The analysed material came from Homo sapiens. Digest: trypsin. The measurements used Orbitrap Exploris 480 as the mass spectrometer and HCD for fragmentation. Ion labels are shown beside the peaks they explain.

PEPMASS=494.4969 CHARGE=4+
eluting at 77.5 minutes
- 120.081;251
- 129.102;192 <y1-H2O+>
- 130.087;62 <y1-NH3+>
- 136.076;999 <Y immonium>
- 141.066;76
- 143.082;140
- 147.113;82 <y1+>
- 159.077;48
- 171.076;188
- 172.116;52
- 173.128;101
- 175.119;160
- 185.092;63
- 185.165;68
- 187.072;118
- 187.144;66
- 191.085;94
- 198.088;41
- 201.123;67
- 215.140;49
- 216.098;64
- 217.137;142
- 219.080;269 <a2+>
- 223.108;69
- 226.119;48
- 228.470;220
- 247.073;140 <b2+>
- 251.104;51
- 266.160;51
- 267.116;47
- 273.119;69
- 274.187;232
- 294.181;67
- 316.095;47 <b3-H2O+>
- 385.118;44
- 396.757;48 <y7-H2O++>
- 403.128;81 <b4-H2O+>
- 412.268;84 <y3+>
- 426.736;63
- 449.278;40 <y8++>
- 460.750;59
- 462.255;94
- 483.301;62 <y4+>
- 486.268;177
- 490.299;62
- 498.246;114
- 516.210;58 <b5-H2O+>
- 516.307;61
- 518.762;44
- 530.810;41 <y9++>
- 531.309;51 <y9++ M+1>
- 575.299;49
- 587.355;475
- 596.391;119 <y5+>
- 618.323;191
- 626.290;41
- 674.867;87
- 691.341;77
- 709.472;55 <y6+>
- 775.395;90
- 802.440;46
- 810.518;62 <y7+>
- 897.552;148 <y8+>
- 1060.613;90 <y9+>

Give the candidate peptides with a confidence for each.
DMSSIYSMYSTLLAHKK (confidence 99%)